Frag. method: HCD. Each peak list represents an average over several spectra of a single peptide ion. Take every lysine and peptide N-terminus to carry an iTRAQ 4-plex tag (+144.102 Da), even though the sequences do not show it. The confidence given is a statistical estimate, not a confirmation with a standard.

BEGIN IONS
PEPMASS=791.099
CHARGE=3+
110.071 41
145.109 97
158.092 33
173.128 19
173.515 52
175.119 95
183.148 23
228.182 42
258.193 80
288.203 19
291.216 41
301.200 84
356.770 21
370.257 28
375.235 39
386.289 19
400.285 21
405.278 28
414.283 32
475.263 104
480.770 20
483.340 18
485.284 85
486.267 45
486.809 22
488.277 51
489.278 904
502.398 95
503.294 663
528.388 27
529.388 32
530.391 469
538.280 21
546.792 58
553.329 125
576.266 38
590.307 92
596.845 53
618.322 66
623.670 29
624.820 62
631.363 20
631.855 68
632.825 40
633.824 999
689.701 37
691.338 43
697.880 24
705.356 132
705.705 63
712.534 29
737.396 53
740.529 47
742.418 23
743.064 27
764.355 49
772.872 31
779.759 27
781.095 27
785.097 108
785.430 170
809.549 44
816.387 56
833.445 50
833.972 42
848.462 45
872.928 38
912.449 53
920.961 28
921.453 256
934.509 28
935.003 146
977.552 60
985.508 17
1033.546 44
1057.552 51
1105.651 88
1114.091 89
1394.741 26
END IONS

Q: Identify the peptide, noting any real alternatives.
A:
#1 IKPLSYDSSDKSDQSLR	99%

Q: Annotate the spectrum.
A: {"175.119": "y1", "288.203": "y2", "375.235": "y3", "503.294": "y4", "618.322": "y5", "705.356": "y6", "977.552": "y7", "489.278": "y7++", "546.792": "y8++", "590.307": "y9++", "633.824": "y10++", "691.338": "y11++", "772.872": "y12++", "816.387": "y13++", "872.928": "y14++", "921.453": "y15++", "1057.552": "y16++", "258.193": "b1", "530.391": "b2", "740.529": "b4", "414.283": "b5++", "1105.651": "b7", "553.329": "b7++", "596.845": "b8++", "1394.741": "b10", "697.880": "b10++", "833.972": "b11++", "935.003": "b13++", "158.092": "y1-NH3", "485.284": "y4-H2O", "486.267": "y4-NH3", "480.770": "y7-NH3++", "538.280": "y8-NH3++", "624.820": "y10-H2O++", "764.355": "y12-NH3++", "912.449": "y15-H2O++", "809.549": "b5-H2O", "405.278": "b5-H2O++", "486.809": "b6-H2O++", "1033.546": "b15-H2O++", "502.398": "a2", "712.534": "a4", "785.097": "prec-H2O+++", "785.430": "prec-NH3+++", "370.257": "internal KP", "475.263": "internal SDK", "483.340": "internal KPL", "576.266": "internal PLSYD", "145.109": "whole tag"}

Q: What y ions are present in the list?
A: y1, y2, y3, y4, y5, y6, y7, y8, y9, y10, y11, y12, y13, y14, y15 and y16.

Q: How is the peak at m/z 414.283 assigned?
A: That's b5++ at m/z 414.283, in other words the first 5 residues (IKPLS), charge 2+.

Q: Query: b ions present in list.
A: b1, b2, b4, b5, b7, b8, b10, b11 and b13.